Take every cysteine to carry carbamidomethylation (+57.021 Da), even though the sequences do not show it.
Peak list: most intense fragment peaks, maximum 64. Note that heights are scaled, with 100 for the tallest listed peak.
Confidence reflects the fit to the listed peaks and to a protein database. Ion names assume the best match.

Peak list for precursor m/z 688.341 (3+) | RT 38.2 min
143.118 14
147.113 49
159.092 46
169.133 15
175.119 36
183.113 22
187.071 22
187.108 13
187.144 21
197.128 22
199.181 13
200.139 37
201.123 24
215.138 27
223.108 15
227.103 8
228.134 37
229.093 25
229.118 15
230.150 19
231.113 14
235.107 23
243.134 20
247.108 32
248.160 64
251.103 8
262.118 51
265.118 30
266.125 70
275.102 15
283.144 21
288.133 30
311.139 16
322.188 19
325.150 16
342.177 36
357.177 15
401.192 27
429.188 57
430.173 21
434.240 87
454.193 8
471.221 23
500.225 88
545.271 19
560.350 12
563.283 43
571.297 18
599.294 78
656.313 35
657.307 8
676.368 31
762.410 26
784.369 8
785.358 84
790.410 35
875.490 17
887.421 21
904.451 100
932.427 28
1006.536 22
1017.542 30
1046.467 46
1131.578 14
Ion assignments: [(904.451, "y7"), (500.225, "b5"), (434.240, "y3"), (785.358, "b8"), (599.294, "b6"), (266.125, "b3"), (248.160, "y2"), (429.188, "b4"), (262.118, "internal FN"), (147.113, "y1"), (1046.467, "b10"), (159.092, "imm. W"), (563.283, "y4"), (228.134, "internal NI"), (200.139, "internal NI-CO"), (342.177, "internal NIN"), (790.410, "y6"), (656.313, "b7"), (676.368, "y5"), (1017.542, "y8"), (288.133, "internal WT"), (932.427, "b9"), (401.192, "a4"), (215.138, "internal LE-CO"), (229.093, "internal NN"), (235.107, "internal YA"), (471.221, "internal NNLE"), (187.071, "internal GQ(deam)"), (887.421, "y7-NH3"), (243.134, "internal LE"), (545.271, "y4-H2O"), (230.150, "y2-H2O"), (571.297, "a6"), (357.177, "internal NLE"), (1131.578, "y9")]
Putative peptide: AGHYAVGQ(deam)FNINNLEWTK, confident
Molecular formula: C94H135N25O28 | Explained intensity: 74% | Bond coverage: 15 of 17 | From protein: Fructose-1,6-bisphosphate aldolase, class II (fba, C7G5D8) | Position in protein: 14-31 | Organism: Roseburia intestinalis

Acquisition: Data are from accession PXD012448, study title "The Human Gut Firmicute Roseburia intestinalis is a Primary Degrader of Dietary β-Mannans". organism=Roseburia intestinalis L1-82. Experimental condition: strain: L1-82; genome: PRJNA30005; medium: YCFA with 0.5% acetylated galactoglucomannan; time: mid-exponential phase. The peptides come from proteins digested with trypsin. Tandem mass spectra were obtained on Q Exactive by means of HCD fragmentation.